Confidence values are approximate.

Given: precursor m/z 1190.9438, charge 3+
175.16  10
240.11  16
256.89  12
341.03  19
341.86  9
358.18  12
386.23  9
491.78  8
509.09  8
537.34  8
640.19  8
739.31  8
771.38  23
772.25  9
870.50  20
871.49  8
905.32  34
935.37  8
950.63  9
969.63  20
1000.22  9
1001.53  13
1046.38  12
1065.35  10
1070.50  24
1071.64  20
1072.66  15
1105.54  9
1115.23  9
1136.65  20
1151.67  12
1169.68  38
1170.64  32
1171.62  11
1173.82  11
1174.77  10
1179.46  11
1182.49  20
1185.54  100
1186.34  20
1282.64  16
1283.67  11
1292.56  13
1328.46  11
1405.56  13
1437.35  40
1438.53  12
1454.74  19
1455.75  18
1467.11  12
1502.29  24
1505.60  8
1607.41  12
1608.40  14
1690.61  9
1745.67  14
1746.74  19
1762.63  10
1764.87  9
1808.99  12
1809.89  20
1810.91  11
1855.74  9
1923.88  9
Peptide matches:
#1 QQTPDKPSPNMFYIDPEKGDIVTVVSPALLDR, probability 0.90
Formula: C159H252N40O51S | Precursor mass error: +0.6 ppm | Backbone bonds with an ion: 14 of 31 | Protein match: Cadherin-13 (CDH13, P55290) | Protein's organism: Homo sapiens | Observed mass: 3569.810 Da
Assigned peaks: 175.16 (y1), 240.11 (b2-NH3), 358.18 (b3), 386.23 (y7^2 or y3-NH3), 771.38 (y7), 772.25 (y7+i), 870.50 (y8), 871.49 (y8+i), 905.32 (y17^2), 969.63 (y9), 1001.53 (y27^3), 1070.50 (y10), 1071.64 (y10+i), 1105.54 (y30^3), 1151.67 (y11-H2O), 1169.68 (y11), 1170.64 (y11+i), 1282.64 (y12), 1283.67 (y12+i), 1292.56 (b23-H2O^2), 1437.35 (y26^2), 1454.74 (y14), 1455.75 (y14+i), 1607.41 (y29^2), 1745.67 (b15-NH3), 1762.63 (b15), 1808.99 (y17), 1923.88 (y18)

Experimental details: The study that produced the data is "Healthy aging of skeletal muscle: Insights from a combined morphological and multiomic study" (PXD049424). The sample is from Homo sapiens. Sample details: material: skeletal muscle biopsy; clinical group: healthy (no neuromuscular disorder); extract: whole tissue protein lysate, tryptic digest. Protease for the digest: trypsin. Instrument: Orbitrap Fusion Lumos (fragmentation by HCD). The fragment scans are low resolution (about ±0.5 m/z).